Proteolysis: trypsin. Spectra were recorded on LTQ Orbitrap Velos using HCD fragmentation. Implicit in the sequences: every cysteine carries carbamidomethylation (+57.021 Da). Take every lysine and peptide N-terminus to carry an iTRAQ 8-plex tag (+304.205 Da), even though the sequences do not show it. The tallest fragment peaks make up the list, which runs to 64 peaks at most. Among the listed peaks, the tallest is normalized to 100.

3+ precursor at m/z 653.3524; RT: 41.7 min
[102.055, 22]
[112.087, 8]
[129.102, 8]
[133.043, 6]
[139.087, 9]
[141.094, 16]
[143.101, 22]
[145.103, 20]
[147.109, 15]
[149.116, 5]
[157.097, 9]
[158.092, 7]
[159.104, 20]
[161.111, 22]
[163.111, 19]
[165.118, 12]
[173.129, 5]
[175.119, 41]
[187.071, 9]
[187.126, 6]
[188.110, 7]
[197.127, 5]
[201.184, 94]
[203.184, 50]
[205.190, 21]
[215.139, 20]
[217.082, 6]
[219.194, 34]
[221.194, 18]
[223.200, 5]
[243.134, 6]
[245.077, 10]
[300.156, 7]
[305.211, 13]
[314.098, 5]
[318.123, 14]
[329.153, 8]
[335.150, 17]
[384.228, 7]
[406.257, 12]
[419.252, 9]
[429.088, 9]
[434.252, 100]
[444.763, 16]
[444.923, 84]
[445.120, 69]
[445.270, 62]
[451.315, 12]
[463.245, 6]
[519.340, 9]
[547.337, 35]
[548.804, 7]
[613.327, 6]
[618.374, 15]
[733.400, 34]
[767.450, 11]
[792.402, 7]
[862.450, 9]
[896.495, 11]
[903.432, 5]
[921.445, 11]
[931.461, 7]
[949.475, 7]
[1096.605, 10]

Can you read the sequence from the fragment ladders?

The 3+ precursor at m/z 653.3524 corresponds to a neutral mass of 1957.035 Da.

With water plus a proton (19.018) as the starting point, the y ladder from the C-terminus reads:
y1 175.119: +156.101 = R
y2 335.150: +160.031 = C(+57.02)
y3 767.450: +432.300 = K(+304.21)
y4 896.495: +129.045 = E
y6 1096.605: +200.110 = a mass that would fit L/I + S, or T + V
Last y ion to whole peptide (MH+): 861.44 = a gap, not read here

The b ions, taken from the N-terminus, build up from a proton (1.007):
b1 434.252: +433.245 = E with the terminal +304.21
b2 547.337: +113.085 = L/I
b3 618.374: +71.037 = A
b4 733.400: +115.026 = D
b5 862.450: +129.050 = E
b6 949.475: +87.025 = S

From b 949.475, y 896.495 and the neutral mass: 113.08 = L/I

Matched peptide: ELADESLEKCR. Calculated mass: 1957.040 Da. Caveat: nothing in these steps tells L from I.

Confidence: 99%
Peak assignments: 102.055 is imm E; 112.087 is imm R-NH3; 133.043 is imm C(cam); 158.092 is y1-NH3; 175.119 is y1; 300.156 is LAD internal; 305.211 is cleaved tag; 318.123 is y2-NH3; 335.150 is y2; 384.228 is y3++; 406.257 is a1; 434.252 is b1; 519.340 is a2; 547.337 is b2; 548.804 is y6++; 613.327 is y7++; 618.374 is b3; 733.400 is b4; 767.450 is y3; 862.450 is b5; 896.495 is y4; 931.461 is b6-H2O; 949.475 is b6; 1096.605 is y6